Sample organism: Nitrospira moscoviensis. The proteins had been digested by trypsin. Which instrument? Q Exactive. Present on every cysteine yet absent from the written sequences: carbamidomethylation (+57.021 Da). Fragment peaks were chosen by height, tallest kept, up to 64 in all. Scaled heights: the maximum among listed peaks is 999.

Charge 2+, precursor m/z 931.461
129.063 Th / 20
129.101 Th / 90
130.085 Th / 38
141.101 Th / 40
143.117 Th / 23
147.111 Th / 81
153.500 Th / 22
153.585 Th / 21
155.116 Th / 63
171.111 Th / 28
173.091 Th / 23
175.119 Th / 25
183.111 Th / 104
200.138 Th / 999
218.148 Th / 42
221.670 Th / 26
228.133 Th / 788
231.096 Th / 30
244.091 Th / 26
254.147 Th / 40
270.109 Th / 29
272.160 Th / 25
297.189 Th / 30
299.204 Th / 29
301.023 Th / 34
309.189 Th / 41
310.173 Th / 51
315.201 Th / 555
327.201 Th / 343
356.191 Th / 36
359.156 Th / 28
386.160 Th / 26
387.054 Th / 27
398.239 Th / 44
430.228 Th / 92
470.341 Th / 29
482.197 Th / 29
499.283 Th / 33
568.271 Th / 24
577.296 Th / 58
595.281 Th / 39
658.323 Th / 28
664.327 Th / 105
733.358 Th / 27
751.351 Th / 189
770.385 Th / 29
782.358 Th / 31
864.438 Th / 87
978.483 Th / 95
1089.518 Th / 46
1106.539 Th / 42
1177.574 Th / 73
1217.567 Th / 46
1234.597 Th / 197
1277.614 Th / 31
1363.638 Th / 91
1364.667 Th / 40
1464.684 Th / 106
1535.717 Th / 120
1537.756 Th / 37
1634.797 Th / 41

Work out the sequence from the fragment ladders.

The precursor's neutral mass is 1860.907 Da, given m/z 931.461 and charge 2+.

The y series is read from the C-terminus and starts from water plus a proton (19.018):
y1 147.111: +128.093 = K
y2 218.148: +71.037 = A
y3 315.201: +97.053 = P
y4 430.228: +115.027 = D
y5 577.296: +147.068 = F
y6 664.327: +87.031 = S
y7 751.351: +87.024 = S
y8 864.438: +113.087 = L/I
y9 978.483: +114.045 = N
y10 1106.539: +128.056 = Q
y11 1177.574: +71.035 = A
y12 1234.597: +57.023 = G
y13 1363.638: +129.041 = E
y14 1464.684: +101.046 = T
y15 1535.717: +71.033 = A
y16 1634.797: +99.080 = V
MH+ minus the last y ion: 227.12 = maybe L/I + N, or Q + V; order not shown

b-ion series, N-terminus onward, starting at 1.007 (a proton):
b2 228.133: +227.126 = maybe A + R, or L/I + N, or Q + V; order not shown
b3 327.201: +99.068 = V
b4 398.239: +71.038 = A
b5 499.283: +101.044 = T

What the steps support is <227.126>VATEGAQNLSSFDPAK; they leave the rest open. Mass does not tell L from I, so L stands for either.

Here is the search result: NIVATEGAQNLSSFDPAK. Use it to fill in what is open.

227.126: NI, 227.127 by calculation
Calculated mass 1860.922 Da; observed 1860.907 Da.

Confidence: confident, 99%
Peak identities:
* 147.111 = y1
* 218.148 = y2
* 315.201 = y3
* 430.228 = y4
* 577.296 = y5
* 664.327 = y6
* 751.351 = y7
* 864.438 = y8
* 978.483 = y9
* 1106.539 = y10
* 1177.574 = y11
* 1234.597 = y12
* 1363.638 = y13
* 1464.684 = y14
* 1535.717 = y15
* 1634.797 = y16
* 228.133 = b2
* 327.201 = b3
* 398.239 = b4
* 499.283 = b5
* 129.101 = y1-H2O
* 130.085 = y1-NH3
* 297.189 = y3-H2O
* 1089.518 = y10-NH3
* 1217.567 = y12-NH3
* 309.189 = b3-H2O
* 310.173 = b3-NH3
* 200.138 = a2
* 299.204 = a3
* 129.063 = int GA
* 143.117 = int VA-CO
* 171.111 = int VA
* 173.091 = int AT
* 231.096 = int TE
* 254.147 = int VAT-H2O
* 272.160 = int VAT
* 356.191 = int QNL
* 359.156 = int ATEG